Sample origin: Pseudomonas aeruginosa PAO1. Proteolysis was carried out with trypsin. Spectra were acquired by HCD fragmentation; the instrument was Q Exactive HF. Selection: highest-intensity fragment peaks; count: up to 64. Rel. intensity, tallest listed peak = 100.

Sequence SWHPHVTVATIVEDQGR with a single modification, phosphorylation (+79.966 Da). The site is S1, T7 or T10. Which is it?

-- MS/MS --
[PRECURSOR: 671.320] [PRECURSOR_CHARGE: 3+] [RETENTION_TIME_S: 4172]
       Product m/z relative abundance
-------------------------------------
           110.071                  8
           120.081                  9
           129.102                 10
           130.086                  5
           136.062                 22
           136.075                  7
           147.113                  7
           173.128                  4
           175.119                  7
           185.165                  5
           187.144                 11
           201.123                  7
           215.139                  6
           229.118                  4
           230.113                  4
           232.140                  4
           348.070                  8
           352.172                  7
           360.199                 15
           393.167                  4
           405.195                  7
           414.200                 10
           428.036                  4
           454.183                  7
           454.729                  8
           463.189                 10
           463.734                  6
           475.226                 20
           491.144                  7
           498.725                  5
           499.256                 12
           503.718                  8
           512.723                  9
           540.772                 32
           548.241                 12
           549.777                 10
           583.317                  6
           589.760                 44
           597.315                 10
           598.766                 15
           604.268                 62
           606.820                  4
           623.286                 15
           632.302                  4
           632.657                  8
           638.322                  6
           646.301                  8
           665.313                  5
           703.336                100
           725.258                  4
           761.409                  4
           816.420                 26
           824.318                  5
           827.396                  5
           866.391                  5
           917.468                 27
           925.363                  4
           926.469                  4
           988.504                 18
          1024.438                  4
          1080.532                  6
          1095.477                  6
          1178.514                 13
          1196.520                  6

b3+ at 491.144, y14++ at 761.409 and b6+ at 824.318 can be matched with the modification on S1, but not with it on T7. ion(s): b9++ at 548.241, y8+ at 917.468 and y9+ at 988.504 | fits: S1 | does not fit: T10. S1 is the site: S(ph)WHPHVTVATIVEDQGR.

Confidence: very high, 99%
Fragment matches: 175.12 -> y1+; 232.14 -> y2+; 360.20 -> y3+; 475.23 -> y4+; 604.27 -> y5+; 703.34 -> y6+; 352.17 -> y6++; 816.42 -> y7+; 917.47 -> y8+; 988.50 -> y9+; 761.41 -> y14++; 491.14 -> b3+; 725.26 -> b5+; 824.32 -> b6+; 925.36 -> b7+; 463.19 -> b7++; 1024.44 -> b8+; 512.72 -> b8++; 1095.48 -> b9+; 548.24 -> b9++; 1196.52 -> b10+; 598.77 -> b10++; 393.17 -> b3-H3PO4+; 827.40 -> b7-H3PO4+; 414.20 -> b7-H3PO4++; 454.18 -> b7-H2O++; 926.47 -> b8-H3PO4+; 463.73 -> b8-H3PO4++; 503.72 -> b8-H2O++; 499.26 -> b9-H3PO4++; 1178.51 -> b10-H2O+; 549.78 -> b10-H3PO4++; 589.76 -> b10-H2O++; 646.30 -> b11-H2O++; 665.31 -> p-H2O+++; 173.13 -> int(VT-CO); 187.14 -> int(TI-CO); 201.12 -> int(VT); 215.14 -> int(TI); 229.12 -> int(VE); 110.07 -> Imm-H